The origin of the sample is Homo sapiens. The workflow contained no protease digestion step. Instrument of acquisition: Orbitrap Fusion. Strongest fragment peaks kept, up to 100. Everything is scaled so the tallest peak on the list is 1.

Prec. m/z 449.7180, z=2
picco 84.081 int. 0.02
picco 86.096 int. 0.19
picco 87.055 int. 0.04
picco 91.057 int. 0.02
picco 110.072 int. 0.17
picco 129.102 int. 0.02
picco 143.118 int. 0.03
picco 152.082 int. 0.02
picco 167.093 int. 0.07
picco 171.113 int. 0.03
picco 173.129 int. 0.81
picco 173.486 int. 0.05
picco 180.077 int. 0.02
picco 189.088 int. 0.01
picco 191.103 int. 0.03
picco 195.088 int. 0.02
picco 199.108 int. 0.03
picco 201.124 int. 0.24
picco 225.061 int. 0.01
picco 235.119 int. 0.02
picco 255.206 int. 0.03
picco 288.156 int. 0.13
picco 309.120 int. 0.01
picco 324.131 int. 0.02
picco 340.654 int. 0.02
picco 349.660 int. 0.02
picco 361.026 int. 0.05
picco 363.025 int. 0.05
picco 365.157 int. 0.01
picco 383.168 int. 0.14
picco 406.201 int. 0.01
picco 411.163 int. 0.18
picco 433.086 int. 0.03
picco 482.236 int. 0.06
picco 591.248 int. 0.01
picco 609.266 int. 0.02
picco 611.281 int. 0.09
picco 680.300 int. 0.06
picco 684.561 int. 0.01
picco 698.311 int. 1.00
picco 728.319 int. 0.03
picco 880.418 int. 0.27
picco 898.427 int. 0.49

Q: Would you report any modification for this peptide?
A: The answer is no.

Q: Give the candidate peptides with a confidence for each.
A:
  SLSEGHPTA [99%]

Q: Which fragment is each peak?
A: imm. L/I at 86.096, imm. H at 110.072, internal GH-CO at 167.093, internal PT-CO at 171.113, a2 at 173.129, y2 at 191.103, internal GH at 195.088, internal PT at 199.108, b2 at 201.124, internal HP at 235.119, b3 at 288.156, internal EGH at 324.131, y7-H2O^2 at 340.654, y7^2 at 349.660, y8^2 at 406.201, internal SEGH at 411.163, y5 at 482.236, b6 at 611.281, y7-H2O at 680.300, y7 at 698.311, precursor at 898.427

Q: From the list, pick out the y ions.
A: y2, y5, y7 and y8.

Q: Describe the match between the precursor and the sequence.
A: The theoretical m/z is 449.7169, which gives an error of +2.5 ppm.